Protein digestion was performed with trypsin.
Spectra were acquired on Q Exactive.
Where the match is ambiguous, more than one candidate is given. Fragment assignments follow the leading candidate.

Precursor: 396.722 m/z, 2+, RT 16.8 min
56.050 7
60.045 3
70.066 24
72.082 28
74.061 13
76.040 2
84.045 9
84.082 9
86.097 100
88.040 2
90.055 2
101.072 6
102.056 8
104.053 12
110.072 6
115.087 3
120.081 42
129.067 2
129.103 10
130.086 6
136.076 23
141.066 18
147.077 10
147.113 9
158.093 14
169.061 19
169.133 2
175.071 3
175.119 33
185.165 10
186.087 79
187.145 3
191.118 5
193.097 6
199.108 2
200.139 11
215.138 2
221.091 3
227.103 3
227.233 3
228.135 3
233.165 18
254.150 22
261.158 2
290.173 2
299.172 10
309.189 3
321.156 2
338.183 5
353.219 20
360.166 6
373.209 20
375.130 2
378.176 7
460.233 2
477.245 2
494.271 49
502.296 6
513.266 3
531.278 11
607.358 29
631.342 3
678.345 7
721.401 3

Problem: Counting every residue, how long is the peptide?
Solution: Length: 7 residues.

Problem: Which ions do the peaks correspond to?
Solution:
immonium L/I: 86.097
b_2: 186.087
y_4: 494.271
y_1: 175.119
y_5: 607.358
immonium V: 72.082
immonium Y: 136.076
b_2-NH3: 169.061
a_2: 158.093
int NL-CO: 200.139
b_3: 299.172
y_3-NH3: 378.176
int GY-CO: 193.097
y_2: 338.183
int GY: 221.091
int NL: 228.135
y_6: 721.401
y_2-NH3: 321.156
y_4-NH3: 477.245

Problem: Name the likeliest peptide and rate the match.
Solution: ANLVGYR (99%)

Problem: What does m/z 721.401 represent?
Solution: The peak at m/z 721.401 belongs to y_6, i.e. the last 6 residues (NLVGYR), charge 1+.